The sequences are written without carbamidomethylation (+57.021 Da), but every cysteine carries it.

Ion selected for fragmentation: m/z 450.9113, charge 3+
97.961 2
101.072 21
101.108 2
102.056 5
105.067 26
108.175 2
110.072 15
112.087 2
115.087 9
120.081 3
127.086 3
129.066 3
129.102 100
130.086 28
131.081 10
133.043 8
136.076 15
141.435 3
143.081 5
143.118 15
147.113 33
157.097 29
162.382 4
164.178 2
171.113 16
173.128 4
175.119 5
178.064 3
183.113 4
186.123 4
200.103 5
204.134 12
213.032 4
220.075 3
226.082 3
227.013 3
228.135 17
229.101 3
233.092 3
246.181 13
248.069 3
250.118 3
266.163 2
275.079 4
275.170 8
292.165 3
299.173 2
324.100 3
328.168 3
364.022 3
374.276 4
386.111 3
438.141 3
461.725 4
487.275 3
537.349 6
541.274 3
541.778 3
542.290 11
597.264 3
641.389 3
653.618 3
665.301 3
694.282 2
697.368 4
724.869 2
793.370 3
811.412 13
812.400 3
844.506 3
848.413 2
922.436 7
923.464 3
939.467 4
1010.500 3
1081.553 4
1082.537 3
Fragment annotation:
- 147.11: y1 +K
- 246.18: y2 +V
- 374.28: y3 +K
- 697.37: y5 +CY
- 811.41: y6 +N
- 939.47: y7 +Q
- 1010.50: y8 +A
- 1081.55: y9 +A
- 541.27: y9^2
- 171.11: b2 +IG
- 129.10: y1-18
- 130.09: y1-17
- 922.44: y7-17
- 461.73: y7-17^2
- 143.12: a2
- 228.14: int. GVA
- 299.17: int. GVAA
- 438.14: int. NCY
- 101.07: immonium Q
- 101.11: immonium K
- 133.04: immonium C(cam)
- 136.08: immonium Y
- 541.78: y9^2 M+1
Sequence: IGVAAQNCYKVK - 0.99
PTMs: only the fixed ones; Backbone bonds with an ion: 9 of 11; Order not fixed by the main ion series: I1-G2, C8-Y9

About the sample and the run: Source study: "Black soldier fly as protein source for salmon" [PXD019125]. This sample is of Salmo salar origin. Recorded for this sample: material: skin mucus; time: 7 weeks of feeding. Proteins were subjected to digestion with trypsin. The mass spectrometer used was Q Exactive, with HCD as the fragmentation method.